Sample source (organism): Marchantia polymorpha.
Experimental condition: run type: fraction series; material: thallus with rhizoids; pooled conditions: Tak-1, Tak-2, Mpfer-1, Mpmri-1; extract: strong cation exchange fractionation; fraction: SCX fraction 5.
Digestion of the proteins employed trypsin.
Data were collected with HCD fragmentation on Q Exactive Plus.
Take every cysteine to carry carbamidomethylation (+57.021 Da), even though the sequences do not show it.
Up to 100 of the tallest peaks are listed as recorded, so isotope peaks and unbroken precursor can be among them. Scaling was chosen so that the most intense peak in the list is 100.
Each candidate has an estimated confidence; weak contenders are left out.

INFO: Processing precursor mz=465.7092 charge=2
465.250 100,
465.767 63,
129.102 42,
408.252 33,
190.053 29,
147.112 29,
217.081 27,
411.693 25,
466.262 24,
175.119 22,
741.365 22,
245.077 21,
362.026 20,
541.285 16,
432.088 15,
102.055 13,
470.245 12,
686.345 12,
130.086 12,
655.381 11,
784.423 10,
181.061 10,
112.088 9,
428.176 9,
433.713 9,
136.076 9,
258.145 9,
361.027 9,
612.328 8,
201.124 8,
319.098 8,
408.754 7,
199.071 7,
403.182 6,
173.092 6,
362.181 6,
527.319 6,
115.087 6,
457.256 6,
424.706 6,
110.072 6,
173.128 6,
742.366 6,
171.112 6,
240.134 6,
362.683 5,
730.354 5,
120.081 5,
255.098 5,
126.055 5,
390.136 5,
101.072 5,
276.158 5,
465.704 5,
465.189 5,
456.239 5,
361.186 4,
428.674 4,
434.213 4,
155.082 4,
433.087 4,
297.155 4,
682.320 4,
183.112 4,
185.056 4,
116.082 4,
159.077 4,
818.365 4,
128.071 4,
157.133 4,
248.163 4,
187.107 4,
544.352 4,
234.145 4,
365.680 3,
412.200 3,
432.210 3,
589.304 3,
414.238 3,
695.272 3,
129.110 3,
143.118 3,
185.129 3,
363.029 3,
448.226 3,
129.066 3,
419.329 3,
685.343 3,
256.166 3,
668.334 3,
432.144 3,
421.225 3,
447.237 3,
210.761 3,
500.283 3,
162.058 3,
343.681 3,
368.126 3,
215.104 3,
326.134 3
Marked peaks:
190.05: b1
175.12: y1
741.37: y7
541.29: y5
102.06: immonium E
470.25: y4
112.09: immonium R-NH3
433.71: precursor-CH4SO²⁺
612.33: y6
319.10: b2
362.18: y7-H2O²⁺
110.07: immonium H
742.37: y7+i
362.68: y7-H2O²⁺+i
255.10: b2-CH4SO
390.14: b3
434.21: precursor-CH4SO²⁺+i
162.06: a1
326.13: b3-CH4SO
Suggested sequence: [+42.0106]-M[+15.9949]EAAGHTR
Probability: 99%
Formula: C36H59N13O14S | Monoisotopic mass: 929.4025 Da | Precursor mass error: +1.4 ppm | Bonds covered: 5 of 7 | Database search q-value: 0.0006 | Protein match: Mediator of RNA polymerase II transcription subunit 10 (MED10, A0A176W1T4) | Measured neutral mass: 929.404 Da | Order not fixed by the main ion series: G5-T7